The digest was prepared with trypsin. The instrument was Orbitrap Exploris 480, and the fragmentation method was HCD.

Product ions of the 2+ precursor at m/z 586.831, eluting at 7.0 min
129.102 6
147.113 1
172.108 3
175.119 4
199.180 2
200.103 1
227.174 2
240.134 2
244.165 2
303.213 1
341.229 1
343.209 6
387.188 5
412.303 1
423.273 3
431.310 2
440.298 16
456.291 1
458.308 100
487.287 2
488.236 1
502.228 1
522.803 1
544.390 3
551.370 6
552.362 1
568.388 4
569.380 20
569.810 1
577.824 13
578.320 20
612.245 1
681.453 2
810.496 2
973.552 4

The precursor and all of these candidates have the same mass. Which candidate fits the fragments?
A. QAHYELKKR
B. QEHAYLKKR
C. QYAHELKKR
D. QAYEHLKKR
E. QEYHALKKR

Candidate D, QAYEHLKKR. Totals of matched b and y ions: 8 for A, 5 for B, 6 for C, 11 for D and 5 for E.

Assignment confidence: very strong
Assignments: {"172.11": "a2", "175.12": "y1", "200.10": "b2", "303.21": "y2", "341.23": "y5 2+", "431.31": "y3", "487.29": "y7 2+", "522.80": "y8 2+", "544.39": "y4", "577.82": "precursor-H2O 2+", "578.32": "precursor-NH3 2+", "612.25": "b5-NH3", "681.45": "y5", "810.50": "y6", "973.55": "y7"}